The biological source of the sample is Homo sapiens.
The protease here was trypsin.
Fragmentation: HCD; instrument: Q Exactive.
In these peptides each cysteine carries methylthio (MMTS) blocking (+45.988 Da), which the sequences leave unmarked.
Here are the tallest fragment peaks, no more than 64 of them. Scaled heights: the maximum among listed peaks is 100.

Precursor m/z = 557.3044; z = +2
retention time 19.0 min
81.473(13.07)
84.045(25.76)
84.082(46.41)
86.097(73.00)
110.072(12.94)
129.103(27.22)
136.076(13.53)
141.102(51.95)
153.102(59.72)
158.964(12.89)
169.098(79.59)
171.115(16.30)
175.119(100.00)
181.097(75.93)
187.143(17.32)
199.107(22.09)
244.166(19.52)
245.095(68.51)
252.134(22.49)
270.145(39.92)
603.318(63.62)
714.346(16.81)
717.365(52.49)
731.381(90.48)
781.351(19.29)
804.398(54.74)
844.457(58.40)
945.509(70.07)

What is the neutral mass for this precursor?
1112.594 Da, found by subtracting 1.00728 from the m/z and multiplying the difference by 2.

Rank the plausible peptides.
APTIQTQAQR (confident)

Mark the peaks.
imm. Q-NH3 = 84.045, imm. L/I = 86.097, a2 = 141.102, b2 = 169.098, internal-PT-CO = 171.115, y1 = 175.119, internal-PT-H2O = 181.097, internal-PT = 199.107, b3-H2O = 252.134, b3 = 270.145, y5 = 603.318, y6-NH3 = 714.346, y6 = 731.381, y7 = 844.457, y8 = 945.509